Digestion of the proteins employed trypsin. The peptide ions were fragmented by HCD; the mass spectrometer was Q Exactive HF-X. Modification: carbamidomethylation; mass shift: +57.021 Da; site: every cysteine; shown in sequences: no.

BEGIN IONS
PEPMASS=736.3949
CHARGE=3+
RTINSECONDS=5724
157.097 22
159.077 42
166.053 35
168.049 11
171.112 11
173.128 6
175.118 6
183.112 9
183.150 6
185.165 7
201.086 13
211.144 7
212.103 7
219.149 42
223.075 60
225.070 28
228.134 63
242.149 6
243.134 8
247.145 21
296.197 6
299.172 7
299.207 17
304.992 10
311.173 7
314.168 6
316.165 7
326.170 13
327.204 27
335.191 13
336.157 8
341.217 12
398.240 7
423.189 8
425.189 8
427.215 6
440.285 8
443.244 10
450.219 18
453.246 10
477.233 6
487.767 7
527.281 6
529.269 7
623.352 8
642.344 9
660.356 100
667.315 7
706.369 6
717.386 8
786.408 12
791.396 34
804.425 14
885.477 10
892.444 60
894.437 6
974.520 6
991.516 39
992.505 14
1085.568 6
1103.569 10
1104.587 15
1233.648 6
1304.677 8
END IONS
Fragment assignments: 159.08 internal-SA, 171.11 internal-GL, 183.15 internal-PI-CO, 201.09 internal-AE, 211.14 internal-PI, 219.15 a(2), 242.15 internal-AGL, 243.13 internal-EI, 247.15 b(2), 314.17 internal-AEI, 316.17 b(3)-H2O, 326.17 internal-PID, 335.19 y(3), 450.22 y(4), 642.34 y(6)-H2O, 660.36 y(6), 717.39 b(8), 786.41 b(9)-H2O, 791.40 y(7), 804.43 b(9), 885.48 b(10)-H2O, 892.44 y(8), 974.52 b(11), 991.52 y(9), 1085.57 b(12)-H2O, 1103.57 b(12), 1104.59 y(10), 1233.65 y(11), 1304.68 y(12)
Assignment: FVSAGLAASVAEIVTMPIDTSK (secure)
Mods: none
Formula: C98H163N23O32S
Calculated monoisotopic mass: 2206.1555 Da
Explained intensity: 54%
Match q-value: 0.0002
Measured neutral mass: 2206.163 Da
Residues the ladder does not order: F1-V2, S3-A8, P17-I18, T20-K22